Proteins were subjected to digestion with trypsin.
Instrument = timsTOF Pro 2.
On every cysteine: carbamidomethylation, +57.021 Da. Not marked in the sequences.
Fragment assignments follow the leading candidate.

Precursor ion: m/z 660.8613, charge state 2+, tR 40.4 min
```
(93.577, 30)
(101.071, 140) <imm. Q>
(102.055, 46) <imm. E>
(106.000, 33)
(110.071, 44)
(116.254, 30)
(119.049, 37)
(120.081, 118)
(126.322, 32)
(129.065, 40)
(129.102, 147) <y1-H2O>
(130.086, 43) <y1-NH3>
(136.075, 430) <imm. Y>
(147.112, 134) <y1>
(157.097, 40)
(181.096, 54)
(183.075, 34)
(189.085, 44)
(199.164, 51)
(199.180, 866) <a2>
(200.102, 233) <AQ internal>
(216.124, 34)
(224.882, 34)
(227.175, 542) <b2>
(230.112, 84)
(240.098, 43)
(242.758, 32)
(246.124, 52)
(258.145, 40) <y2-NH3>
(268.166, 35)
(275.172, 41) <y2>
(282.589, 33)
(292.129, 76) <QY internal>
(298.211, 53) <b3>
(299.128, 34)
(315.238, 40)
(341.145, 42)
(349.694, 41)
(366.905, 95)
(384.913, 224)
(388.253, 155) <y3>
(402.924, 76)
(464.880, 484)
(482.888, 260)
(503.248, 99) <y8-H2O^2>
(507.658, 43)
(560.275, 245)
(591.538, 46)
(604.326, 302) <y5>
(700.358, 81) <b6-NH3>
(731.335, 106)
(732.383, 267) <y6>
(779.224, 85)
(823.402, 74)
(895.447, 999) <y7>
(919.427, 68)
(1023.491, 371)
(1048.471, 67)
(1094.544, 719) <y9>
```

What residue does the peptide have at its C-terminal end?
Lysine [K].

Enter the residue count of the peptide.
A total of 11 residues.

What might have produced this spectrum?
LLAQYQSELQK
Confidence: 99%

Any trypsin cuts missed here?
The peptide contains none.

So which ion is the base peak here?
The ion at m/z 895.447 is y7, corresponding to the last 7 residues (YQSELQK), charge 1+.

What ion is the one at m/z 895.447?
m/z 895.447 corresponds to y7, i.e. the last 7 residues (YQSELQK), charge 1+.

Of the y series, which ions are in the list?
y1, y2, y3, y5, y6, y7 and y9.